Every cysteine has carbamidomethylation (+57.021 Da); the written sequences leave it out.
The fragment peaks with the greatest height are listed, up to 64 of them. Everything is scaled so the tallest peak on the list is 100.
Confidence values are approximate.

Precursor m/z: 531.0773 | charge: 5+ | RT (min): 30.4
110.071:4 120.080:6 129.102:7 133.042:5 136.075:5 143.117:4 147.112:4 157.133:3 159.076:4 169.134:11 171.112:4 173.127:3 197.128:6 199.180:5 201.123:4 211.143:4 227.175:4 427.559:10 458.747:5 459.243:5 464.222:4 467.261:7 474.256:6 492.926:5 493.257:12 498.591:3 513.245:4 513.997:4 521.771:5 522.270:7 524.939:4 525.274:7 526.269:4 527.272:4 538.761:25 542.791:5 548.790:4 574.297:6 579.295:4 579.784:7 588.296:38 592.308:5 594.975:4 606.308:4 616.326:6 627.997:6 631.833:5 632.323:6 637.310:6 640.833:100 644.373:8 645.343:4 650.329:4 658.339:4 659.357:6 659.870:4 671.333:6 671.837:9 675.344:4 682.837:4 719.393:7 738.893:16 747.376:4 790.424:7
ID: RKSVNTTECVPVPSSEHVAEIVGR
Probability correct: 90%
Matched intensity: 54%
Backbone bonds with an ion: 7 of 23
Precursor neutral mass: 2650.350 Da
Residues whose order the peaks leave open: R1-E8, P11-V12, S15-V18, A19-R24
Annotated peaks: y6 at 644.37, y10 2+ at 548.79, y11 2+ at 592.31, y12 2+ at 640.83, y12 3+ at 427.56, y14 2+ at 738.89, y14 3+ at 492.93, y16 3+ at 579.30, b8 2+ at 458.75, b9 2+ at 538.76, b10 2+ at 588.30, y12-H2O 2+ at 631.83, y12-NH3 2+ at 632.32, b10-NH3 2+ at 579.78, int VA-CO at 143.12, int VP-CO at 169.13, int VA at 171.11, int VP at 197.13, imm(H) at 110.07, imm(C(cam)) at 133.04

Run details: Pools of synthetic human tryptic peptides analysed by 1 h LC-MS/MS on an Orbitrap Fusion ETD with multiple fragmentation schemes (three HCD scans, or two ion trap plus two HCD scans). Fragmentation | HCD. The peptides are synthetic standards.